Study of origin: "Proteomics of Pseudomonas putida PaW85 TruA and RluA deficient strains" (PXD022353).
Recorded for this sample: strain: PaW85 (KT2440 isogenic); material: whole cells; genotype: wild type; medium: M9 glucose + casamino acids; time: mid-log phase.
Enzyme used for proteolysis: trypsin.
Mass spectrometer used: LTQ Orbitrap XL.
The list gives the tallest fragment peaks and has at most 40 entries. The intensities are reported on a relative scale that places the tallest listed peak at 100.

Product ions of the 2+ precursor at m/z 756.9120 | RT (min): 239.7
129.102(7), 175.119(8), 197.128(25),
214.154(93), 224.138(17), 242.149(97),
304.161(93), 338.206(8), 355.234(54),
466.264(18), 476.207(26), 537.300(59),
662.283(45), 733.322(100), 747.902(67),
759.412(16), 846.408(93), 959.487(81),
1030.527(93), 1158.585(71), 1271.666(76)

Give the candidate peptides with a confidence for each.
QLLQALLAWGDER, probability 0.99

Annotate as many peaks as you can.
175.119 -> y1 | 214.154 -> a2 | 224.138 -> b2-H2O | 242.149 -> b2 | 304.161 -> y2 | 338.206 -> b3-NH3 | 355.234 -> b3 | 466.264 -> b4-NH3 | 476.207 -> y4 | 537.300 -> b5-NH3 | 662.283 -> y5 | 733.322 -> y6 | 747.902 -> precursor-H2O 2+ | 846.408 -> y7 | 959.487 -> y8 | 1030.527 -> y9 | 1158.585 -> y10 | 1271.666 -> y11

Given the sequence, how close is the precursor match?
By calculation the m/z is 756.9121, which means an error of -0.1 ppm.

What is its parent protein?
N-formylglutamate deformylase (hutG, Q88D00), residues 252 to 264.